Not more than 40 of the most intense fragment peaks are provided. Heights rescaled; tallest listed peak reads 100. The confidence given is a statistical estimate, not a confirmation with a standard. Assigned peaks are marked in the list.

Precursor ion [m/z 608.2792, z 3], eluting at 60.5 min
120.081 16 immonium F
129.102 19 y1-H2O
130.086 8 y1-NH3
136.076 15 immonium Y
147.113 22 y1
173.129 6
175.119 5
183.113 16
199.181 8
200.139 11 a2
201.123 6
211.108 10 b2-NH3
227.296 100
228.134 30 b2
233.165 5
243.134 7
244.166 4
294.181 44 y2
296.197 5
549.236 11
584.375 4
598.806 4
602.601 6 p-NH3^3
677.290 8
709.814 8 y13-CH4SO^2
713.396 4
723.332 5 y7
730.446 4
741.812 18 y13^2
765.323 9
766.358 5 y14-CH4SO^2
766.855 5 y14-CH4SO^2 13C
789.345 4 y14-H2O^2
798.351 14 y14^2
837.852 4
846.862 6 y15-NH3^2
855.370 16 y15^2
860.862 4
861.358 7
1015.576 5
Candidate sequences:
- LNLEAINYM(ox)AADGDFK, carrying a sodium ion in place of a proton (+21.982 Da) at an undetermined site (40%)
- anything else (60%)

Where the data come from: The sample originates from Homo sapiens. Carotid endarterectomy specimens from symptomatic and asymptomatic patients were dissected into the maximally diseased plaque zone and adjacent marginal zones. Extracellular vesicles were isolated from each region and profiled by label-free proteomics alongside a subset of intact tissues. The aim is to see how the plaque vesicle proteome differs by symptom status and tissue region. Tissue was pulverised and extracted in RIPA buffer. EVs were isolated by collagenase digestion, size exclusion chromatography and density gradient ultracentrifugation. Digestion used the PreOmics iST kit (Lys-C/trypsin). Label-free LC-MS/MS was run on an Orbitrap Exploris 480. The protein sample was treated with trypsin for digestion. Fragment spectra were generated by HCD and measured on Orbitrap Exploris 480.